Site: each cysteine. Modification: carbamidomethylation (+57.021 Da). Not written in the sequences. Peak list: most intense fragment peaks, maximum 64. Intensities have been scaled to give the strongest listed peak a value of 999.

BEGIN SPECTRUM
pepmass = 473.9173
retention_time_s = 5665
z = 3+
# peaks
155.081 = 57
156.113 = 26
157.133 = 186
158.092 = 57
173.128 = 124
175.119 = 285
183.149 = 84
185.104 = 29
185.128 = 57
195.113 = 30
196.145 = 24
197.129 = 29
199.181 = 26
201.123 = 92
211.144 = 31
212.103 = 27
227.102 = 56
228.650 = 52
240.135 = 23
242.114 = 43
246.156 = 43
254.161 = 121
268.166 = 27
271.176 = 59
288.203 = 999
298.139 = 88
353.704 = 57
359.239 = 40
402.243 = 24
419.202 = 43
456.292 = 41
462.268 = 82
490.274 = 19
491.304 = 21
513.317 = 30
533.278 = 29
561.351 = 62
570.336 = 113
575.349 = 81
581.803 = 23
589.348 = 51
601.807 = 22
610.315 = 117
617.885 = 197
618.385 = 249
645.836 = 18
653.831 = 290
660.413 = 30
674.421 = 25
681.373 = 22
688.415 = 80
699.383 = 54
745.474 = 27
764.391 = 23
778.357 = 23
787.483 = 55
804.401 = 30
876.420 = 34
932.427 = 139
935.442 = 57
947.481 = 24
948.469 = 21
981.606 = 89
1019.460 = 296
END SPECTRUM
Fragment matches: y1 175.119, y2 288.203, y5^2+ 353.704, y8^2+ 533.278, y9^2+ 581.803, y10^2+ 610.315, y11^2+ 653.831, b2 201.123, y1-17 158.092, y2-17 271.176, y6-17 804.401, y7-17 935.442, y10-17^2+ 601.807, b3-18 240.135, a2 173.128, int. GP 155.081, int. PL-28 183.149, int. PL 211.144, int. SGP 242.114, int. GPL 268.166, int. DRF 419.202
Best hit: ISGPLMDRFDLR [0.99]
Mods: none; Elemental formula: C62H102N18O18S; Bond coverage: 7 of 11; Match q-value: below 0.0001; From protein: Uncharacterized protein YifB (comM, Q5LWE0)

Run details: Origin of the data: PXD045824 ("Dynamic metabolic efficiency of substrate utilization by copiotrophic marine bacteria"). Species listed for the study: Alteromonas macleodii and Ruegeria pomeroyi DSS-3. Recorded for this sample: strain: DSS-3; material: cells; medium: acetate. Proteolysis was carried out with trypsin. The experiment used Orbitrap Fusion as its mass spectrometer.